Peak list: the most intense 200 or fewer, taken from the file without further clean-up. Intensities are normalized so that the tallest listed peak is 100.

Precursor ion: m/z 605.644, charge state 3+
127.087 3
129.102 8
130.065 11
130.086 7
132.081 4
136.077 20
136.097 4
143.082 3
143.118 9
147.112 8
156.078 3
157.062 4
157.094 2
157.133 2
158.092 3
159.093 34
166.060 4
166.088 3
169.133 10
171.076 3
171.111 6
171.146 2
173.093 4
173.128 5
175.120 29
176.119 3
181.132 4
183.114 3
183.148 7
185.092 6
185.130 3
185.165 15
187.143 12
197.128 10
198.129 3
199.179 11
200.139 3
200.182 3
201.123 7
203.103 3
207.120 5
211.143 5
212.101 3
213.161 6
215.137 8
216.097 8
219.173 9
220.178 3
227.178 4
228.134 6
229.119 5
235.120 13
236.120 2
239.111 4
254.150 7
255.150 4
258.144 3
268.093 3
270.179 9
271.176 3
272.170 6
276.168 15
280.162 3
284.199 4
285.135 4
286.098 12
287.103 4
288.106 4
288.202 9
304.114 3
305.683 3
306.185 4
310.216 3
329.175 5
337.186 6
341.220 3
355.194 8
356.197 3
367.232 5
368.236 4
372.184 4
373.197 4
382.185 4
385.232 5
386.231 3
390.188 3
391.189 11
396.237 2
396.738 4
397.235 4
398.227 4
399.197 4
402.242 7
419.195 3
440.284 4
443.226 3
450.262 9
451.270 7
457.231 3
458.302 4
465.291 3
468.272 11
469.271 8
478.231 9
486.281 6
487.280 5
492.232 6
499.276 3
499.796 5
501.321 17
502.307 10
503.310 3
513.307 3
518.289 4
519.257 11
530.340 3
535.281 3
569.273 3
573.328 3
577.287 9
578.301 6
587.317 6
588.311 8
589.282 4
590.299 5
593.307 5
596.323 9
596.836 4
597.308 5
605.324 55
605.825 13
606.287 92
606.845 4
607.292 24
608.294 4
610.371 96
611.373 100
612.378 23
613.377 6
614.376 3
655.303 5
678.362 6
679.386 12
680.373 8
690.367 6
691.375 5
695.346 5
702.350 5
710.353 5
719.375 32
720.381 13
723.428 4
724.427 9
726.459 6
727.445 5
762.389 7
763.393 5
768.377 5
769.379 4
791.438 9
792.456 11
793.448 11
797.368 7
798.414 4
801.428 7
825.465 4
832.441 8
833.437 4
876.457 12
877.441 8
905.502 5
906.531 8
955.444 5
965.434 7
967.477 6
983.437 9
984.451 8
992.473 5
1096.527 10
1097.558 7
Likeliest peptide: AAWPHFSWLLSQSER [0.99]
Share of listed intensity explained: 14%
Source protein: Protein FAM151A (FAM151A, Q8WW52)
Position in protein: 253-267
Species: Homo sapiens
Measured neutral mass: 1813.910 Da
Fragment annotation:
ion	m/z
b2	143.082
y1-NH3	158.092
imm(W)	159.093
y1	175.120
b7-H2O(2+)	390.188
y3	391.189
b7(2+)	399.197
b8(2+)	492.232
y4	519.257
y11(2+)	695.346
y6-NH3	702.350
b6	710.353
y6	719.375
y6+i	720.381
a7	769.379
b7	797.368
y7	832.441
y7+i	833.437
b8-H2O	965.434
b8	983.437
b9	1096.527

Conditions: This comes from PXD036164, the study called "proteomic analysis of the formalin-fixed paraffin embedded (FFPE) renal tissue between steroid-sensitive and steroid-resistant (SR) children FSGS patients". Source organism: Homo sapiens. Experimental condition: material: kidney biopsy, formalin-fixed paraffin-embedded; clinical group: focal segmental glomerulosclerosis (children). Digestion of the proteins employed trypsin. The measurements used Q Exactive HF as the mass spectrometer and HCD for fragmentation.